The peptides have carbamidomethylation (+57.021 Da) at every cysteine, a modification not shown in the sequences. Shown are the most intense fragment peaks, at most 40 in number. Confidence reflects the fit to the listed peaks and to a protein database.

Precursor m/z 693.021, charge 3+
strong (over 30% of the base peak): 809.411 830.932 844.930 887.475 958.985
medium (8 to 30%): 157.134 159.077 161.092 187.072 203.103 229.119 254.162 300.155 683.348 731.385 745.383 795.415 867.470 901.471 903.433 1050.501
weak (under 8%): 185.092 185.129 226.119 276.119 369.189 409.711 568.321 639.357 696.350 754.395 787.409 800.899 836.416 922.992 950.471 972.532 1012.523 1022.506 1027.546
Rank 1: PRDISNYGFPRSVQAIDAA (prob. 99%)
Modified residues: none | Theoretical neutral mass: 2076.0389 Da | Explained intensity: 68% | Bonds covered: 10 of 18 | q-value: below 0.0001 | Protein: Neutrophil collagenase (Mmp8, O70138) | Position in protein: 362-380 | Species: Mus musculus | Stretches of unproven order: P1-R2, I4-N6, Y7-G8, P10-V13
Marked peaks:
157.134,internal AI-CO
159.077,internal DA-CO
161.092,y2
185.129,internal AI
187.072,internal DA
229.119,internal DI
254.162,b2
276.119,y3
300.155,internal AID
369.189,b3
568.321,internal PRSVQ
639.357,internal PRSVQA
683.348,b6
745.383,b13^2
800.899,b14-NH3^2
809.411,b14^2
836.416,b15-NH3^2
844.930,b15^2
901.471,b16^2
903.433,b8
950.471,b17-NH3^2
958.985,b17^2
1022.506,a9
1027.546,y10
1050.501,b9

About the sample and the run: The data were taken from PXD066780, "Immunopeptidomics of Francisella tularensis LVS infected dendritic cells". These peptides were analyzed without prior protease digestion. For these measurements the instrument was Q Exactive.